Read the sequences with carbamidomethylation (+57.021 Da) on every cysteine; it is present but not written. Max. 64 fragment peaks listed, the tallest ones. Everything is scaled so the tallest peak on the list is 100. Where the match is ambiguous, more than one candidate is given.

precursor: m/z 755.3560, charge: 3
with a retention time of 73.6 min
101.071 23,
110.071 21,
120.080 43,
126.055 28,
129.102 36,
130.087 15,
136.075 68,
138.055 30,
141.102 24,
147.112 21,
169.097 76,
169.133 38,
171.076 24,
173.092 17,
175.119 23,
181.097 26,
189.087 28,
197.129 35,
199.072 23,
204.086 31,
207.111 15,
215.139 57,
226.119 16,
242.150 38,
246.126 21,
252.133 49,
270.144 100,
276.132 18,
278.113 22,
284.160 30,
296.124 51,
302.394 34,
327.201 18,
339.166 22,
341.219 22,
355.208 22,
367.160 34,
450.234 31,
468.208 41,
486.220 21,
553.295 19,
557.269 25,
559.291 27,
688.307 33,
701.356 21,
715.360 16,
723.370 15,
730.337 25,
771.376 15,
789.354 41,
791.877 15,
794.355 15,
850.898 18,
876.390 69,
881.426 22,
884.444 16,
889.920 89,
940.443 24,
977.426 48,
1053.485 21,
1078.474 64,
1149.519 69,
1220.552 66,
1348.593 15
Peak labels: 147.112 is y1 +K, 355.208 is y3 +HA, 557.269 is y5 +SD, 688.307 is y6 +M, 789.354 is y7 +T, 876.390 is y8 +S, 977.426 is y9 +T, 1078.474 is y10 +T, 1149.519 is y11 +A, 1220.552 is y12 +A, 889.920 is y17^2, 940.443 is y18^2 +T, 486.220 is b5, 129.102 is y1-18, 130.087 is y1-17, 199.072 is b2-18, 296.124 is b3-18, 367.160 is b4-18, 468.208 is b5-18, 189.087 is a2, 141.102 is int PA-28, 169.097 is int PA, 169.133 is int PV-28, 173.092 is int AT, 197.129 is int PV, 252.133 is int PAT-18, 270.144 is int PAT, 276.132 is int FQ, 284.160 is int PVS, 553.295 is int PATPVS, 559.291 is int PVSFQ, 101.071 is imm Q, 110.071 is imm H, 120.080 is imm F
Putative peptide: ESPATPVSFQAATTSTMSDHAK
Est. probability: 0.99
Molecular formula: C95H150N26O36S
Theoretical neutral mass: 2263.0427 Da
Precursor error: +1.5 ppm
Explained intensity: 64%
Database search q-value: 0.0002
Protein: Potassium voltage-gated channel, subfamily H (eag-related), member 1 (Kcnh1, A0A1L1M1J8)
Protein positions: 792-813
Neutral mass: 2263.046 Da

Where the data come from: The study covers Mus musculus and Rattus norvegicus. Recorded for this sample: material: brain membrane fraction; treatment: none (input membranes); method: Q Exactive HF-X, HCD top25. The enzyme used for digestion was trypsin. Peptides were fragmented with HCD.